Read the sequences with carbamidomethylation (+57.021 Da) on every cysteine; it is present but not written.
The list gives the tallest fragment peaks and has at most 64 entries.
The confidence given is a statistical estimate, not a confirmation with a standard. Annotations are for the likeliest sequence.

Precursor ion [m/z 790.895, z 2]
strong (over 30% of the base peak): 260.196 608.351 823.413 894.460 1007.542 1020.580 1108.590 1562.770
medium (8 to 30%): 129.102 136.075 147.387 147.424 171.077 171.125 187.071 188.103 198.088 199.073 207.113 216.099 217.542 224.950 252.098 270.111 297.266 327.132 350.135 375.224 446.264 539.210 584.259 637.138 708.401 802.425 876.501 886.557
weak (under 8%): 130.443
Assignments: y2 +LK at 260.196 | y3 +D at 375.224 | y4 +A at 446.264 | y6 +YV at 708.401 | y7 +D at 823.413 | y8 +A at 894.460 | y9 +I at 1007.542 | y10 +T at 1108.590 | b2 +QS at 216.099 | y1-18 at 129.102 | b2-18 at 198.088 | b2-17 at 199.073 | b3-17 at 270.111 | b4-17 at 327.132 | a2 at 188.103 | internal GE at 187.071 | internal ADY at 350.135 | immonium Y at 136.075
Rank 1: QSAGETIADYVADLK
How sure: 0.99
Calculated monoisotopic mass: 1579.7730 Da
Share of listed intensity explained: 60%
Bonds covered: 9 of 14
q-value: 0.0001
Precursor neutral mass: 1579.775 Da

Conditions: The study's record names Spodoptera frugiperda and Trichoplusia ni. Conditions of this sample: strain: High Five; material: cells; extract: tryptic peptides, high pH reversed-phase prefractionated; method: MaxQuant Andromeda peak list, HCD FTMS. Digestion protease: trypsin. Fragment peaks have been charge-reduced to 1+ wherever their charge could be determined.